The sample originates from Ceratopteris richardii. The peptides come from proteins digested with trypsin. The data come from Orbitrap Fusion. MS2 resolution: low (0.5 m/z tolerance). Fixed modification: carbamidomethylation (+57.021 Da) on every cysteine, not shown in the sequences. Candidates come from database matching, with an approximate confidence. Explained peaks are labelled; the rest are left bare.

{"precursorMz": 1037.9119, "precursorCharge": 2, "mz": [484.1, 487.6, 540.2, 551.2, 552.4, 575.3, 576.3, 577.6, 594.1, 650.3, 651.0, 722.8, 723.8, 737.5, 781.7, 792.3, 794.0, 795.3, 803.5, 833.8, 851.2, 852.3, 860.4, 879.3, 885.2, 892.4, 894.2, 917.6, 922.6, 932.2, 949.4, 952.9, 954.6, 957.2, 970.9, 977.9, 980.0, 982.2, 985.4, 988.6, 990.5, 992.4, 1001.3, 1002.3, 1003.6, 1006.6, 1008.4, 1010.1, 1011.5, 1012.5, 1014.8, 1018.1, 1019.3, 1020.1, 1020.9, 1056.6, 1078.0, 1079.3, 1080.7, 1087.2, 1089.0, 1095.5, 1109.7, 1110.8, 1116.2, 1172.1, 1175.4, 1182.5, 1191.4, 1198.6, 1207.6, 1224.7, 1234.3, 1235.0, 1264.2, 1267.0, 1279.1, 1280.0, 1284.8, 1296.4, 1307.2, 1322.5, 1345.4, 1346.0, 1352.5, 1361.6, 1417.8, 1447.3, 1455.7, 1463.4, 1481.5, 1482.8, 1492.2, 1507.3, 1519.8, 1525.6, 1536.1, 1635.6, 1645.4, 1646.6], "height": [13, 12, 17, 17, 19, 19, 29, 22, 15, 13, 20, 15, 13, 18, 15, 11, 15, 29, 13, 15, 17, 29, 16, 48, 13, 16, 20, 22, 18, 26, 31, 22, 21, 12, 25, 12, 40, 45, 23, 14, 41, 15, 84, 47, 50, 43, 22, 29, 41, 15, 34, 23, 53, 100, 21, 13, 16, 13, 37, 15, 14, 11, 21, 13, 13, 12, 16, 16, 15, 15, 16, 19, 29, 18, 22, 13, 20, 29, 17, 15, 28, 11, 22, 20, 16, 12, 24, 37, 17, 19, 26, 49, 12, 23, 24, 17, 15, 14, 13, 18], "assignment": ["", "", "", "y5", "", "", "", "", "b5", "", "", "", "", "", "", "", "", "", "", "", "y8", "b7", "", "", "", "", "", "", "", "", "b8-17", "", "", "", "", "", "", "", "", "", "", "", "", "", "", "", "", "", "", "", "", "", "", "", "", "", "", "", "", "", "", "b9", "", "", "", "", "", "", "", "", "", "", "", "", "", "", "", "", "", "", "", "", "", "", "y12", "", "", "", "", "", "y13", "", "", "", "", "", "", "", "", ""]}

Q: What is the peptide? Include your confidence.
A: GDEEYEENEEGGWSGM[Oxidation]LK [99%]

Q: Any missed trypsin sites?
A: No site was missed.

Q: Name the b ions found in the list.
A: b5, b7 and b9.